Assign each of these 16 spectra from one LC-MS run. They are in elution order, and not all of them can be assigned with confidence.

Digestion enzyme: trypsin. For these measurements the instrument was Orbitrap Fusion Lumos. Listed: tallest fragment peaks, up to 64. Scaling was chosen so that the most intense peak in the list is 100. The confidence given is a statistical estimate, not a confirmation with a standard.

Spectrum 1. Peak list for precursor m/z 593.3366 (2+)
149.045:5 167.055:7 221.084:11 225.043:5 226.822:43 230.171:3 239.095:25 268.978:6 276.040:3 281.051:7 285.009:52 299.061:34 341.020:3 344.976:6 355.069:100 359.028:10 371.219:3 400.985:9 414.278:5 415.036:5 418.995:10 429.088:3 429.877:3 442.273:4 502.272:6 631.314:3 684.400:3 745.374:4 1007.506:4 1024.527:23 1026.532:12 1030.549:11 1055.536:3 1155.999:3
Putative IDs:
* (+304.21)-HIEGAAQR | probable
Calculated mass: 1184.6587 Da; Measured neutral mass: 1184.659 Da
Fragment matches: [(414.28, "a1+"), (442.27, "b1+"), (502.27, "y5+"), (631.31, "y6+"), (684.40, "b3+")]

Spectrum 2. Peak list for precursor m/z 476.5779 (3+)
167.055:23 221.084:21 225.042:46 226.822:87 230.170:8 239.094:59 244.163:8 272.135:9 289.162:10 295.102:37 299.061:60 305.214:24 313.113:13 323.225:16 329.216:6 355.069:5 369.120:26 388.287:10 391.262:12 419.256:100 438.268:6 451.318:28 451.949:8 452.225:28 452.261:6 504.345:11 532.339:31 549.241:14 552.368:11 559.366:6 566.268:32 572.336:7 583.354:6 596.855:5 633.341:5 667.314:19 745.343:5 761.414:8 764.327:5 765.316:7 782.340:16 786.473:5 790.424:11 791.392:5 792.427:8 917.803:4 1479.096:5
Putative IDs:
* (+304.21)-NLNDTNYNR | confident
Calculated mass: 1426.7125 Da; Measured neutral mass: 1426.712 Da
Fragment matches: [(272.14, "y2-NH3+"), (289.16, "y2+"), (305.21, "intact tag"), (391.26, "a1+"), (419.26, "b1+"), (452.23, "y3+"), (504.35, "a2+"), (532.34, "b2+"), (549.24, "y4-NH3+"), (566.27, "y4+"), (667.31, "y5+"), (761.41, "b4+"), (764.33, "y6-H2O+"), (765.32, "y6-NH3+"), (782.34, "y6+")]

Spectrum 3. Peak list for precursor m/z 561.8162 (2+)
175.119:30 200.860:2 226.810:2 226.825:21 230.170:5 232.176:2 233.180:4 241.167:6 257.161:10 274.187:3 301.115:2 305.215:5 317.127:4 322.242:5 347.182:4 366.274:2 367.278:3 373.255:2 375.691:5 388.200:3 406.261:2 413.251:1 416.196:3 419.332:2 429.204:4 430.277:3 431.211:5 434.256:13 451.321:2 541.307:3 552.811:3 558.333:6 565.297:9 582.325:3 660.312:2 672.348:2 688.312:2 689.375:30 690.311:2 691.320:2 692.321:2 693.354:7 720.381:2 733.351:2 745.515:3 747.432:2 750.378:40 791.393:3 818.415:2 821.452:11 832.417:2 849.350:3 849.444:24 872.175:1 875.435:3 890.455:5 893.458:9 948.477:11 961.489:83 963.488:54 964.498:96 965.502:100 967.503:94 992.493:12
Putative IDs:
* (+304.21)-EMQGVVR | confident
Calculated mass: 1121.6188 Da; Measured neutral mass: 1121.618 Da
Fragment matches: [(175.12, "y1+"), (257.16, "y2-NH3+"), (274.19, "y2+"), (305.22, "intact tag"), (317.13, "internal MQG"), (373.26, "y3+"), (406.26, "a1+"), (413.25, "y4-NH3+"), (416.20, "internal MQGV"), (430.28, "y4+"), (434.26, "b1+"), (541.31, "y5-NH3+"), (552.81, "precursor-H2O++"), (558.33, "y5+"), (565.30, "b2+"), (672.35, "y6-NH3+"), (689.38, "y6+"), (693.35, "b3+"), (733.35, "b4-NH3+"), (750.38, "b4+"), (821.45, "a5+"), (832.42, "b5-NH3+"), (849.44, "b5+")]

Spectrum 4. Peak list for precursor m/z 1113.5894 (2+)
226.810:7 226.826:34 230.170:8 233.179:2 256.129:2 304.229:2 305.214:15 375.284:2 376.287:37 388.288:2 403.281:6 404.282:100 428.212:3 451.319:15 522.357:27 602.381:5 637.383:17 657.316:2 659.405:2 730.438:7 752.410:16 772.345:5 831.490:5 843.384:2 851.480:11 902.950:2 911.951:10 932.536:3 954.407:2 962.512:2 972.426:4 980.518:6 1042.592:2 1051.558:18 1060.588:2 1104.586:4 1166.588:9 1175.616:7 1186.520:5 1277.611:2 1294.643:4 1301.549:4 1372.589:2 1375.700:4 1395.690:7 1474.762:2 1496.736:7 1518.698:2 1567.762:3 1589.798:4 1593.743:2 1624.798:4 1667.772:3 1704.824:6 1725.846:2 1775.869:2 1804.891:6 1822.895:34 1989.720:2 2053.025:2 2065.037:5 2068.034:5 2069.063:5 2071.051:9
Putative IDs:
* (+304.21)-VPTGATTQDAEVDDAK(+304.21) | confident
Calculated mass: 2225.1673 Da; Measured neutral mass: 2225.164 Da
Fragment matches: [(256.13, "internal PTG"), (305.21, "intact tag"), (376.29, "a1+"), (404.28, "b1+"), (428.21, "internal PTGAT"), (451.32, "y1+"), (522.36, "y2+"), (602.38, "b3+"), (637.38, "y3+"), (659.41, "b4+"), (730.44, "b5+"), (752.41, "y4+"), (831.49, "b6+"), (851.48, "y5+"), (902.95, "y15-H2O++"), (911.95, "y15++"), (932.54, "b7+"), (962.51, "y6-H2O+"), (980.52, "y6+"), (1042.59, "b8-H2O+"), (1051.56, "y7+"), (1060.59, "b8+"), (1104.59, "precursor-H2O++"), (1166.59, "y8+"), (1175.62, "b9+"), (1277.61, "y9-NH3+"), (1294.64, "y9+"), (1375.70, "b11+"), (1395.69, "y10+"), (1474.76, "b12+"), (1496.74, "y11+"), (1567.76, "y12+"), (1589.80, "b13+"), (1624.80, "y13+"), (1704.82, "b14+"), (1725.85, "y14+"), (1775.87, "b15+"), (1804.89, "y15-H2O+"), (1822.90, "y15+")]

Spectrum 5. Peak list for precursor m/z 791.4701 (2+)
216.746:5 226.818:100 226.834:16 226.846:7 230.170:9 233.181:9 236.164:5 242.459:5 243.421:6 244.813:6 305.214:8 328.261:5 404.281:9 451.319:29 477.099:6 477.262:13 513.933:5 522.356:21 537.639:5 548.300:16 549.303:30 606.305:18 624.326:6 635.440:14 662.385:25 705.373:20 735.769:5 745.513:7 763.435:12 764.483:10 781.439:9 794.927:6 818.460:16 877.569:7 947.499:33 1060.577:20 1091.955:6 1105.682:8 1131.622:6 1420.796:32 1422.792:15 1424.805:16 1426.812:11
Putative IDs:
* (+304.21)-GDEVIELAK(+304.21) | confident
Calculated mass: 1580.9271 Da; Measured neutral mass: 1580.926 Da
Fragment matches: [(305.21, "intact tag"), (451.32, "y1+"), (477.26, "b2+"), (522.36, "y2+"), (606.31, "b3+"), (635.44, "y3+"), (705.37, "b4+"), (764.48, "y4+"), (818.46, "b5+"), (877.57, "y5+"), (947.50, "b6+"), (1060.58, "b7+"), (1105.68, "y7+"), (1131.62, "b8+")]

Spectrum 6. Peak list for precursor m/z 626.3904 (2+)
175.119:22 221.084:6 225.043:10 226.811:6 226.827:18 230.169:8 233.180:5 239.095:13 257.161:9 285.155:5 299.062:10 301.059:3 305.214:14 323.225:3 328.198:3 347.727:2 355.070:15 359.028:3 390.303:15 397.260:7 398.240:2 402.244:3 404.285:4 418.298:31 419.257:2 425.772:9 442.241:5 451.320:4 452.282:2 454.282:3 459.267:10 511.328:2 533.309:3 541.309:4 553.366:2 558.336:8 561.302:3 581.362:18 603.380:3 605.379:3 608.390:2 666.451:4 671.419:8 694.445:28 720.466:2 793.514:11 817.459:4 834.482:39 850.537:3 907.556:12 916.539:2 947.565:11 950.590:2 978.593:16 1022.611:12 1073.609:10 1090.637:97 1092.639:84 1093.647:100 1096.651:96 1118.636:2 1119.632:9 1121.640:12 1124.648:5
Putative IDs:
* (+304.21)-IYLVGGAVR | confident
Calculated mass: 1250.7671 Da; Measured neutral mass: 1250.766 Da
Fragment matches: [(175.12, "y1+"), (257.16, "y2-NH3+"), (285.16, "internal VGGA"), (305.21, "intact tag"), (328.20, "y3-NH3+"), (390.30, "a1+"), (402.24, "y4+"), (418.30, "b1+"), (442.24, "y5-NH3+"), (459.27, "y5+"), (541.31, "y6-NH3+"), (553.37, "a2+"), (558.34, "y6+"), (581.36, "b2+"), (666.45, "a3+"), (671.42, "y7+"), (694.45, "b3+"), (793.51, "b4+"), (817.46, "y8-NH3+"), (834.48, "y8+"), (850.54, "b5+"), (907.56, "b6+"), (978.59, "b7+")]

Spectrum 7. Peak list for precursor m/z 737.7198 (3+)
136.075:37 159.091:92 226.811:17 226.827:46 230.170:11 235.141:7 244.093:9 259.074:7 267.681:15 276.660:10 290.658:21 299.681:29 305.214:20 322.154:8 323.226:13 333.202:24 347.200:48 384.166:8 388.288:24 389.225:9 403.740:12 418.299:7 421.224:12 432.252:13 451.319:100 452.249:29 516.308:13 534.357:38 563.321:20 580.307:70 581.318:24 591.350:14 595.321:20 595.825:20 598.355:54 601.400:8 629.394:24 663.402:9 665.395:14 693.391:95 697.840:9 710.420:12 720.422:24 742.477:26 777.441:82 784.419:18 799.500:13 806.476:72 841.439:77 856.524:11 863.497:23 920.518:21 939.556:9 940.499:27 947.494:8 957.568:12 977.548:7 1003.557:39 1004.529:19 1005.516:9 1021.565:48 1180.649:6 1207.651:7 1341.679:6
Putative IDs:
* (+304.21)-M(+15.99)QLIGGTWYGGEM(+15.99)K(+304.21) | confident
Calculated mass: 2210.1361 Da; Measured neutral mass: 2210.138 Da
Fragment matches: [(136.08, "immonium Y"), (159.09, "immonium W"), (244.09, "internal GGE"), (267.68, "y2-CH4SO++"), (299.68, "y2++"), (305.21, "intact tag"), (389.23, "y5-CH4SO++"), (421.22, "y5++"), (451.32, "y1+"), (452.25, "b1+"), (516.31, "b2-CH4SO+"), (534.36, "y2-CH4SO+"), (580.31, "b2+"), (598.36, "y2+"), (629.39, "b3-CH4SO+"), (663.40, "y3-CH4SO+"), (665.40, "a3+"), (693.39, "b3+"), (720.42, "y4-CH4SO+"), (742.48, "b4-CH4SO+"), (777.44, "y5-CH4SO+"), (784.42, "y4+"), (799.50, "b5-CH4SO+"), (806.48, "b4+"), (841.44, "y5+"), (856.52, "b6-CH4SO+"), (863.50, "b5+"), (920.52, "b6+"), (940.50, "y6-CH4SO+"), (957.57, "b7-CH4SO+"), (1003.56, "b7-H2O+"), (1021.57, "b7+"), (1207.65, "b8+"), (1341.68, "y10-CH4SO+")]

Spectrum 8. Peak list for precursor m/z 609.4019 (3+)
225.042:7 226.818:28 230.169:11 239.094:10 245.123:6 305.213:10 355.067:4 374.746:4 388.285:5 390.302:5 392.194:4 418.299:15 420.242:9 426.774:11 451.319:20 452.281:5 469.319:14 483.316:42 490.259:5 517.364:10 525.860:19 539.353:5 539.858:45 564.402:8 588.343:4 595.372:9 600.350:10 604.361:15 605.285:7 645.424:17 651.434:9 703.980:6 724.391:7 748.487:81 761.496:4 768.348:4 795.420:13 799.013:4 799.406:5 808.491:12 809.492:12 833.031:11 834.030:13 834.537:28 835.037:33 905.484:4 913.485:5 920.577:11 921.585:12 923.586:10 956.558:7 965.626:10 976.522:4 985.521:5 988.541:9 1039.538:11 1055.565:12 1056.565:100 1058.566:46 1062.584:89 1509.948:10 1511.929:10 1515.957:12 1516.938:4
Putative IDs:
* (+304.21)-DK(+304.21)LIPSLK(+304.21) | confident
Calculated mass: 1825.1859 Da; Measured neutral mass: 1825.184 Da
Fragment matches: [(305.21, "intact tag"), (374.75, "y4++"), (420.24, "b1+"), (426.77, "b2++"), (451.32, "y1+"), (483.32, "b3++"), (539.86, "b4++"), (564.40, "y2+"), (651.43, "y3+"), (703.98, "y7++"), (748.49, "y4+"), (834.54, "b2-H2O+"), (965.63, "b3+")]
Likely interfering peptide: (+304.21)-FVEDYTYDVTDR (3+), giving y4+ 490.26, y5+ 605.29, y6+ 768.35, b4+ 795.42

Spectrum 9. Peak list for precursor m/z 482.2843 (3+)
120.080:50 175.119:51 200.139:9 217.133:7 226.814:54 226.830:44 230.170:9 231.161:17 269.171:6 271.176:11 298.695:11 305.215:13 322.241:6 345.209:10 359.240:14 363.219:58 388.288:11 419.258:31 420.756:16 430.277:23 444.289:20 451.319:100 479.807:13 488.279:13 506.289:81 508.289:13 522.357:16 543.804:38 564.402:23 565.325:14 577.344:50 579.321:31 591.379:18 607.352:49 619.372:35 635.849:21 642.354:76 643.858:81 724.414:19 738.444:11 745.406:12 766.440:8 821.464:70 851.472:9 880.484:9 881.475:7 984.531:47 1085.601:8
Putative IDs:
* (+304.21)-RYPFFAALR | confident
Calculated mass: 1443.8311 Da; Measured neutral mass: 1443.831 Da
Fragment matches: [(120.08, "immonium F"), (175.12, "y1+"), (231.16, "b1++"), (271.18, "y2-NH3+"), (305.22, "intact tag"), (359.24, "y3+"), (430.28, "y4+"), (508.29, "b5++"), (543.80, "b6++"), (577.34, "y5+"), (579.32, "b7++"), (607.35, "b2-NH3+"), (724.41, "y6+"), (821.46, "y7+"), (851.47, "b4-NH3+"), (984.53, "y8+")]

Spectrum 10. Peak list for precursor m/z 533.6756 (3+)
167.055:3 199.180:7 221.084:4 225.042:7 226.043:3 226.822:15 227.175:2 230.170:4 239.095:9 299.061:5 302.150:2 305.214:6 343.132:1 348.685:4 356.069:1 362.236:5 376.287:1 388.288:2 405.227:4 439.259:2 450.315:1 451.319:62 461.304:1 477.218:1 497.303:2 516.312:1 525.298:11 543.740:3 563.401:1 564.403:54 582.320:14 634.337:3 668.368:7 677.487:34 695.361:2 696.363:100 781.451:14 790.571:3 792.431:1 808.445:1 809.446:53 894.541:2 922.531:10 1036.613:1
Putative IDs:
* (+304.21)-GYGNLIIIK(+304.21) | confident
Calculated mass: 1598.0053 Da; Measured neutral mass: 1598.005 Da
Fragment matches: [(199.18, "internal LI-CO"), (227.18, "internal LI"), (305.21, "intact tag"), (362.24, "b1+"), (451.32, "y1+"), (497.30, "a2+"), (525.30, "b2+"), (564.40, "y2+"), (582.32, "b3+"), (668.37, "a4+"), (677.49, "y3+"), (696.36, "b4+"), (781.45, "a5+"), (790.57, "y4+"), (809.45, "b5+"), (894.54, "a6+"), (922.53, "b6+")]

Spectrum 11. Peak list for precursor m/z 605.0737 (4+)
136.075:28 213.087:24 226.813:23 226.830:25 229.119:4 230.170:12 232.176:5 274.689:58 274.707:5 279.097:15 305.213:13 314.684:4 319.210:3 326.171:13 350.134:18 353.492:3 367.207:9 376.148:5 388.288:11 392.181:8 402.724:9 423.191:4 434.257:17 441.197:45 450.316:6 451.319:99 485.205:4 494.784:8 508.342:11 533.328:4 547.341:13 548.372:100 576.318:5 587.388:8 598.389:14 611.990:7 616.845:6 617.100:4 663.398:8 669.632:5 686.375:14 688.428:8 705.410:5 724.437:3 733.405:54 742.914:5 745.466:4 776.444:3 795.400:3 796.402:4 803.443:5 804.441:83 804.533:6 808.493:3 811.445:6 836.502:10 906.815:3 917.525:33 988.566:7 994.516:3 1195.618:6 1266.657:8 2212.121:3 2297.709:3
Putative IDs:
* (+304.21)-EIGEALYDAYPDLDPK(+304.21) | confident
Calculated mass: 2416.2659 Da; Measured neutral mass: 2416.266 Da
Fragment matches: [(136.08, "immonium Y"), (213.09, "internal PD"), (229.12, "internal DL"), (274.69, "y2++"), (279.10, "internal YD"), (305.21, "intact tag"), (326.17, "internal PDL"), (350.13, "internal YDA"), (376.15, "internal YPD"), (392.18, "internal LYD"), (434.26, "b1+"), (441.20, "internal PDLD"), (451.32, "y1+"), (494.78, "y6++"), (547.34, "b2+"), (548.37, "y2+"), (576.32, "y7++"), (663.40, "y3+"), (705.41, "a4+"), (733.41, "b4+"), (776.44, "a5+"), (804.44, "b5+"), (917.53, "b6+"), (988.57, "y6+"), (1195.62, "b8+"), (1266.66, "b9+")]

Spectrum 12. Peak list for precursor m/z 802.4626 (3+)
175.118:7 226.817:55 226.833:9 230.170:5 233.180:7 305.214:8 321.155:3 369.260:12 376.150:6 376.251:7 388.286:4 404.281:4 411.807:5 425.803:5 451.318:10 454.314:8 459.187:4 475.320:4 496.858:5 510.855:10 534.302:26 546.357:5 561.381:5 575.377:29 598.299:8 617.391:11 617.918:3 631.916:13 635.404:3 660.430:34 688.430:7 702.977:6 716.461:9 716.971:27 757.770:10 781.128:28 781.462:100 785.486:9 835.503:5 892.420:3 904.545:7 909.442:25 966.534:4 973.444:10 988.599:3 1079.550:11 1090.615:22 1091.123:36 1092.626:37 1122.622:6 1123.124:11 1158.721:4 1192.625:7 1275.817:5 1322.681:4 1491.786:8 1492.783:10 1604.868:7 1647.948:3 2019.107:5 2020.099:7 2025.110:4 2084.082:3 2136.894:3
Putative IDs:
* (+304.21)-K(+304.21)IGLELGLPYDM(+15.99)LYR | confident
Calculated mass: 2404.3685 Da; Measured neutral mass: 2404.366 Da
Fragment matches: [(175.12, "y1+"), (305.21, "intact tag"), (321.16, "y2-NH3+"), (369.26, "b1++"), (376.15, "internal PYD"), (425.80, "b2++"), (454.31, "b3++"), (510.86, "b4++"), (534.30, "y4-CH4SO+"), (575.38, "b5++"), (598.30, "y4+"), (631.92, "b6++"), (660.43, "b7++"), (716.97, "b8++"), (781.13, "precursor-CH4SO+++"), (904.55, "b11++"), (909.44, "y7-CH4SO+"), (973.44, "y7+"), (1079.55, "y9-CH4SO+"), (1491.79, "y13-CH4SO+"), (1492.78, "y13-CH4SO+ M+1"), (1604.87, "y14-CH4SO+")]

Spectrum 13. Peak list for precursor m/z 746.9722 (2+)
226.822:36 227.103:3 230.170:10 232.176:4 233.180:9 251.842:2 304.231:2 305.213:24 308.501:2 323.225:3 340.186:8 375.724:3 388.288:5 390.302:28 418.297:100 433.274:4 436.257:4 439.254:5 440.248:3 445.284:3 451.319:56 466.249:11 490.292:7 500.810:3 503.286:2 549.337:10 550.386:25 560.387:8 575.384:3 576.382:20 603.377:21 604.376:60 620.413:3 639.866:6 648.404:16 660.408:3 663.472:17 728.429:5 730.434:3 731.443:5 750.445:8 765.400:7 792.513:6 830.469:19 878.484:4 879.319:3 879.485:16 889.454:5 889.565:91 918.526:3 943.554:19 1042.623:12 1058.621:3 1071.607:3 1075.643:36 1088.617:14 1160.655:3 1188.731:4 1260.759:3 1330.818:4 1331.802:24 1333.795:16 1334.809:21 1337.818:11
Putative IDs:
* (+304.21)-LWPELVK(+304.21) | confident
Calculated mass: 1491.9310 Da; Measured neutral mass: 1491.930 Da
Fragment matches: [(227.10, "internal PE"), (305.21, "intact tag"), (340.19, "internal PEL"), (390.30, "a1+"), (418.30, "b1+"), (439.25, "internal PELV"), (445.28, "y5++"), (451.32, "y1+"), (550.39, "y2+"), (576.38, "a2+"), (604.38, "b2+"), (663.47, "y3+"), (792.51, "y4+"), (830.47, "b4+"), (889.57, "y5+"), (943.55, "b5+"), (1042.62, "b6+"), (1058.62, "y6-NH3+"), (1075.64, "y6+")]

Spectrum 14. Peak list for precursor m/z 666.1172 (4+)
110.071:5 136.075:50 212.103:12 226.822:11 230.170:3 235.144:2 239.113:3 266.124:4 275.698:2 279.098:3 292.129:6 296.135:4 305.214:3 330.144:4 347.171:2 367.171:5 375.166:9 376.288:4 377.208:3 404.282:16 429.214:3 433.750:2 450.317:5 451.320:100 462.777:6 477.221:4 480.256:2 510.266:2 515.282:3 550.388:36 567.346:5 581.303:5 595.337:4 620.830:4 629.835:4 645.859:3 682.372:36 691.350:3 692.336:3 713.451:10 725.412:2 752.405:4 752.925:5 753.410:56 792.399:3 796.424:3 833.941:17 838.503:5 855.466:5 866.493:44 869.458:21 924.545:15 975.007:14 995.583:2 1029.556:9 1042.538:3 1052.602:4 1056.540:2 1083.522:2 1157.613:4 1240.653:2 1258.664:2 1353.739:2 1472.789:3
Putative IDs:
* (+304.21)-VYDALYQTITHGAPNYVK(+304.21) | confident
Calculated mass: 2660.4459 Da; Measured neutral mass: 2660.440 Da
Fragment matches: [(110.07, "immonium H"), (136.08, "immonium Y"), (212.10, "internal PN"), (239.11, "internal TH"), (266.12, "internal HGA"), (275.70, "y2++"), (279.10, "internal YD"), (292.13, "internal YQ"), (296.14, "internal THG"), (305.21, "intact tag"), (367.17, "internal THGA"), (375.17, "internal PNY"), (376.29, "a1+"), (404.28, "b1+"), (451.32, "y1+"), (462.78, "y5++"), (550.39, "y2+"), (567.35, "b2+"), (595.34, "y8++"), (645.86, "y9++"), (682.37, "b3+"), (713.45, "y3+"), (725.41, "a4+"), (752.93, "y11++"), (753.41, "b4+"), (796.42, "b11-H2O++"), (833.94, "b12++"), (838.50, "a5+"), (866.49, "b5+"), (869.46, "b13++"), (924.55, "y5+"), (975.01, "b15++"), (995.58, "y6+"), (1029.56, "b6+"), (1052.60, "y7+"), (1056.54, "b16++"), (1157.61, "b7+"), (1240.65, "b8-H2O+"), (1258.66, "b8+"), (1353.74, "b9-H2O+"), (1472.79, "b10+")]

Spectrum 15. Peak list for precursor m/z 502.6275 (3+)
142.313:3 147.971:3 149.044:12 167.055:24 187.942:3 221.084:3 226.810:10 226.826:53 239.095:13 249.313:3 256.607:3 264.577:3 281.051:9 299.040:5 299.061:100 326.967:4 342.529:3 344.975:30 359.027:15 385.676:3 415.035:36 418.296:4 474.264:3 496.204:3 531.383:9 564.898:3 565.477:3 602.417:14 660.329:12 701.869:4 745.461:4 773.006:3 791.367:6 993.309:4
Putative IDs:
* (+304.21)-LLALMGELEGR | possible
* (+304.21)-LLAIMGELEGR | unlikely
Measured neutral mass: 1504.861 Da
Fragment matches for the first candidate: [(418.30, "b1+"), (474.26, "y4+"), (531.38, "b2+"), (602.42, "b3+"), (660.33, "y6+"), (791.37, "y7+")]

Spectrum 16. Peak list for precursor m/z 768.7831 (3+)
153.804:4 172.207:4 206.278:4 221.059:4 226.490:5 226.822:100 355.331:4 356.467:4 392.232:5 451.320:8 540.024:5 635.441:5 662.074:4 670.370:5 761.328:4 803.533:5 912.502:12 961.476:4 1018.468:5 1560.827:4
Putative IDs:
* (+304.21)-TTYLELLSEFPAALK(+304.21) | probable
Calculated mass: 2303.3274 Da; Measured neutral mass: 2303.327 Da
Fragment matches: [(451.32, "y1+"), (635.44, "y3+"), (670.37, "b3+"), (803.53, "y5+"), (912.50, "b5+")]